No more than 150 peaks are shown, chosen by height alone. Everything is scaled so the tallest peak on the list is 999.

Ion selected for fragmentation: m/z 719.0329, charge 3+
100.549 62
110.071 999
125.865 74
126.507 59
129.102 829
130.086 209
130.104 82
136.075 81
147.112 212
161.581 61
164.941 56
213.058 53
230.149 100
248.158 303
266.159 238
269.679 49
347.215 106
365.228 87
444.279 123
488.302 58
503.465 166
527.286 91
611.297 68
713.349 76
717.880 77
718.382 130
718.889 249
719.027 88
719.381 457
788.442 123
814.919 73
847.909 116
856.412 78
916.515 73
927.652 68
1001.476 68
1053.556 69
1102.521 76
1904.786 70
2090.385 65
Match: HKVYAC[Propionamide]EVTHQGLSSPVTK (medium)
What each peak is:
- Imm-H, 110.071
- y1-H2O, 129.102
- y1-NH3, 130.086
- y1-H2O iso1, 130.104
- Imm-Y, 136.075
- y1, 147.112
- y2-H2O, 230.149
- y2, 248.158
- b2, 266.159
- b3-H2O, 347.215
- b3, 365.228
- y4, 444.279
- y10^2+, 527.286
- b10-H2O^2+, 611.297
- precursor-NH3^3+, 713.349
- precursor^3+, 719.027
- y8, 788.442
- b15-NH3^2+, 847.909
- b15^2+, 856.412
- y9, 916.515
- b8, 1001.476
- y10, 1053.556
- b9, 1102.521

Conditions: Species listed for the study: Mycobacterium tuberculosis and Homo sapiens. The digestion used trypsin. Spectra were acquired by HCD fragmentation; the instrument was Q Exactive.